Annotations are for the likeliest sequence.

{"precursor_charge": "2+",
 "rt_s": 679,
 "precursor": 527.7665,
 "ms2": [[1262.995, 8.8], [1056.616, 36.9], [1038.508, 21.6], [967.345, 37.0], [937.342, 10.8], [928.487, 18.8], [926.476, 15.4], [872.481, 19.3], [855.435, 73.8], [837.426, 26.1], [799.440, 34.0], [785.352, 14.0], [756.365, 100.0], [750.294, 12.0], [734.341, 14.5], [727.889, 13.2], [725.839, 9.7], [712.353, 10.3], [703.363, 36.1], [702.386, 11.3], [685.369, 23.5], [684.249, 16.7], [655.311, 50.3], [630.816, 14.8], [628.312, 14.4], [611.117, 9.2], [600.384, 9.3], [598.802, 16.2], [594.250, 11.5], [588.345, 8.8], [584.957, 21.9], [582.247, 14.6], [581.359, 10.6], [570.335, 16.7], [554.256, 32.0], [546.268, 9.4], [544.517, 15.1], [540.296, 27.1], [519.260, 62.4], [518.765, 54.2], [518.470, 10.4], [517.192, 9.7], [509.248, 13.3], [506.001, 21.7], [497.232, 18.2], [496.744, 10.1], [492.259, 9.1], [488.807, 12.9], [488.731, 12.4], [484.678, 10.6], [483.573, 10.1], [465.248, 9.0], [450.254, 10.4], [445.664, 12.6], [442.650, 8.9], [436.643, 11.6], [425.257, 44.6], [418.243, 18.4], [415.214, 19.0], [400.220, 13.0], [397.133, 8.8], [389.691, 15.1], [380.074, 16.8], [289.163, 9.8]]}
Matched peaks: y3 at 425.257; y4 at 540.296; y5 at 655.311; y6 at 756.365; y7 at 855.435; y8 at 926.476; b4 at 400.220; y7-18 at 837.426; b5-18 at 497.232; b7-17 at 750.294; prec-18^2 at 518.765; prec-17^2 at 519.260
Leading candidate: QAVTDDHIR (0.99)
Modified residues: none; Chemical formula: C43H71N15O16; Theoretical neutral mass: 1053.5203 Da; Precursor mass error: -1.8 ppm; Bond coverage: 6 of 8; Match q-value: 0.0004; Taxon: Homo sapiens; Stretches of unproven order: H7-R9

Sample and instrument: Organism(s): Homo sapiens. The proteins were cleaved with trypsin. The peptides were measured on maXis.